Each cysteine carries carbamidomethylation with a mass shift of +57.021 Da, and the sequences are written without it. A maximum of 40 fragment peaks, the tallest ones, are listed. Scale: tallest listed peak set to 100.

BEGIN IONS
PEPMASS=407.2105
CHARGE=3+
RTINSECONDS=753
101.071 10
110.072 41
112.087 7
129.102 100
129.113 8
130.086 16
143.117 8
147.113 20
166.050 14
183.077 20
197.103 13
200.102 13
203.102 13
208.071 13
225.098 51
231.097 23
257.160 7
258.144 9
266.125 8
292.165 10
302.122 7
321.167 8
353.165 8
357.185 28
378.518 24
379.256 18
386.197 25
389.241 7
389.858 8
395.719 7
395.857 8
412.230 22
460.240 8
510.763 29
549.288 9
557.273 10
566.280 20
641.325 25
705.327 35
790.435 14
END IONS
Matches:
- AQTELQHHQK (99%)
PTMs: none | Calculated monoisotopic mass: 1218.6105 Da | Share of listed intensity explained: 48% | Taxon: Mus musculus | Order taken from the database: A1-Q2, L5-Q6, H8-Q9
Annotation:
imm(Q): 101.07
imm(H): 110.07
y1-H2O: 129.10
y1-NH3: 130.09
y1: 147.11
b2-NH3: 183.08
b2: 200.10
y2-H2O: 257.16
y2-NH3: 258.14
y6++: 395.72
y3: 412.23
y7++: 460.24
y8++: 510.76
y4: 549.29
y9-NH3++: 566.28
y6: 790.44

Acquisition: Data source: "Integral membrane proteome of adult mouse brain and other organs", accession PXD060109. The sample comes from Mus musculus. Digestion enzyme: trypsin.